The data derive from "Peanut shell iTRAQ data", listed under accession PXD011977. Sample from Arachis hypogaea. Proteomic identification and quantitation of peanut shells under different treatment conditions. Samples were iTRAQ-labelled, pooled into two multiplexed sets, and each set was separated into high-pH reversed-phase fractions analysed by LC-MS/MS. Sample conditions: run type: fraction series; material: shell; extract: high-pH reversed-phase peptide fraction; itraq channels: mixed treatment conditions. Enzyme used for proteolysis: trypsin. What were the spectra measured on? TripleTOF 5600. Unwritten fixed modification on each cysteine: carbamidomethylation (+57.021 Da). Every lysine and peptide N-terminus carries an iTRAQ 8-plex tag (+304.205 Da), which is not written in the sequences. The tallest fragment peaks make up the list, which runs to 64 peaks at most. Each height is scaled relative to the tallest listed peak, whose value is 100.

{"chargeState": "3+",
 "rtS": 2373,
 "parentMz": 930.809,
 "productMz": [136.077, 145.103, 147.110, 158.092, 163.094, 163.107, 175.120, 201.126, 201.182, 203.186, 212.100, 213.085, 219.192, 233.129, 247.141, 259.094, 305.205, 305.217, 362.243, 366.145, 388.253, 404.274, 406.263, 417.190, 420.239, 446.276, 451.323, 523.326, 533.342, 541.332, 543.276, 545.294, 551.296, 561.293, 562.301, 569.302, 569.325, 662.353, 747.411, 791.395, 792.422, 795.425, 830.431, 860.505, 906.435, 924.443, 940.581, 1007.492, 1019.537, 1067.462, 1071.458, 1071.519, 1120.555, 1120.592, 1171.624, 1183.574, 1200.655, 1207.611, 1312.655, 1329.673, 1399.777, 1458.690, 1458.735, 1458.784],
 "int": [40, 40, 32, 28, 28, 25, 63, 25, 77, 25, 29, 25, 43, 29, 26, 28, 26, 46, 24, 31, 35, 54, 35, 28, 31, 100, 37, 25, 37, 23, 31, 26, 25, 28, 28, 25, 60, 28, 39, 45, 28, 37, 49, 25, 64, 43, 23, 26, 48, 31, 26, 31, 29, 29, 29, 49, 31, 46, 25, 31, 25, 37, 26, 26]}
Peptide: TYPEEM[Oxidation]IQTGISTIDVMN[Deamidated]SIAR (confident)
Molecular formula: C112[13C]7H196N29[15N]O42S2
Monoisotopic mass: 2789.3770 Da
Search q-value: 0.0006
Neutral mass: 2789.405 Da
Residues whose order the peaks leave open: P3-E4, E5-M6, I7-Q8, T9-I11, V16-M17, S19-A21
Ions assigned: immonium Y 136.077, y1-NH3 158.092, y1 175.120, cleaved tag 305.217, b1 406.263, y4 446.276, a2 541.332, y5 561.293, b2 569.325, y7 791.395, b4 795.425, y8 906.435, y9 1019.537, b6 1071.519, y10 1120.555, b7-CH4SO 1120.592, y11 1207.611, b8 1312.655